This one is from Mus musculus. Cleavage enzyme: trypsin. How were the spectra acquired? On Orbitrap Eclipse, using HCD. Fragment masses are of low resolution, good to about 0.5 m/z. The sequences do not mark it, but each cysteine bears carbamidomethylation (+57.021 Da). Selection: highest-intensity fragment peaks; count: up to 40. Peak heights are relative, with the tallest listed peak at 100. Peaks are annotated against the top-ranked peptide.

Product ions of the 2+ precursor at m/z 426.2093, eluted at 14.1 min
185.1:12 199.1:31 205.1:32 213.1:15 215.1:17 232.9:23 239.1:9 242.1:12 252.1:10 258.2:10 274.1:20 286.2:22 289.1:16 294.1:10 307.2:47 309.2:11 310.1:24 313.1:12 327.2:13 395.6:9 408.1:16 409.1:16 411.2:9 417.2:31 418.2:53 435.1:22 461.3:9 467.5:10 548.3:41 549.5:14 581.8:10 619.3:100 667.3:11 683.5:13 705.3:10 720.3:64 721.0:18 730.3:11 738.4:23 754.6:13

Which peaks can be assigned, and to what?
307.2 → y2
435.1 → y3
548.3 → y4
619.3 → y5
310.1 → y5++
720.3 → y6
232.9 → b2
705.3 → b6
289.1 → y2-H2O
215.1 → b2-H2O
286.2 → b3-H2O
205.1 → a2
549.5 → y4 iso1

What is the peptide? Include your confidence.
#1 MTAIQCK, 99%

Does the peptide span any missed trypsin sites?
Missed sites: 0.

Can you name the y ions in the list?
y2, y3, y4, y5 and y6.